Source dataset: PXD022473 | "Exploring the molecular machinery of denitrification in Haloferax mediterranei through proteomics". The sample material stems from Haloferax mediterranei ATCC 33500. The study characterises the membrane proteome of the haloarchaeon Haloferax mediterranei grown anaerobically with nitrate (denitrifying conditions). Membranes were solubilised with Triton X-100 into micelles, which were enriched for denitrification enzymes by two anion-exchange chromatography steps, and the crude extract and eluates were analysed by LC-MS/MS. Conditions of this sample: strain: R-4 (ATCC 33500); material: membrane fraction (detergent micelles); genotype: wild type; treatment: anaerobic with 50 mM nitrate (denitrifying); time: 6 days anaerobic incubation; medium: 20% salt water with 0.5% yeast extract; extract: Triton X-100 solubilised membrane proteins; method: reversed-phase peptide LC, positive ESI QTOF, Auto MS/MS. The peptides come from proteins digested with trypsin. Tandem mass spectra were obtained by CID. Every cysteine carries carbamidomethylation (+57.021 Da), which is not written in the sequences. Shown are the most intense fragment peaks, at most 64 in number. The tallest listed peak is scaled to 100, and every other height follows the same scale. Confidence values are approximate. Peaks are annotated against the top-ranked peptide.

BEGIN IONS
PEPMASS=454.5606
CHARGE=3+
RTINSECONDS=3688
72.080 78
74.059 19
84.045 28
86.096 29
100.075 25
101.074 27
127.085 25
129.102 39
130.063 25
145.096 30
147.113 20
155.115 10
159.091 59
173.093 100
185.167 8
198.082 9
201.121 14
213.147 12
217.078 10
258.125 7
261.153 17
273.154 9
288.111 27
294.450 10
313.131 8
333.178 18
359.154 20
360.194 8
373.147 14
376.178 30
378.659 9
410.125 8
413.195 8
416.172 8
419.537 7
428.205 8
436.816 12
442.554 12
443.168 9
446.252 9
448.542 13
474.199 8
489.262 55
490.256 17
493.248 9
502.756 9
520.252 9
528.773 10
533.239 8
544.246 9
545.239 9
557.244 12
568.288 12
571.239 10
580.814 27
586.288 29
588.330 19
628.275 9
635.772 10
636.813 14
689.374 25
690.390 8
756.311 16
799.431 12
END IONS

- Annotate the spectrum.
  m/z 72.080: V immonium
m/z 74.059: y1++
m/z 84.045: Q-NH3 immonium
m/z 86.096: L/I immonium
m/z 129.102: y1-H2O
m/z 145.096: a2
m/z 147.113: y1
m/z 159.091: W immonium
m/z 173.093: b2
m/z 201.121: internal TV
m/z 217.078: internal TD
m/z 261.153: y2
m/z 288.111: b3
m/z 359.154: b4
m/z 373.147: internal DAW
m/z 376.178: y3
m/z 489.262: y4
m/z 493.248: y8-H2O++
m/z 528.773: y9-H2O++
m/z 545.239: b5
m/z 586.288: y10-H2O++
m/z 588.330: y5
m/z 636.813: y11-H2O++
m/z 689.374: y6
m/z 756.311: b7-H2O
m/z 799.431: y7-H2O

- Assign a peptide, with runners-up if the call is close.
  {"ATDAWQTVLDNK": "99%"}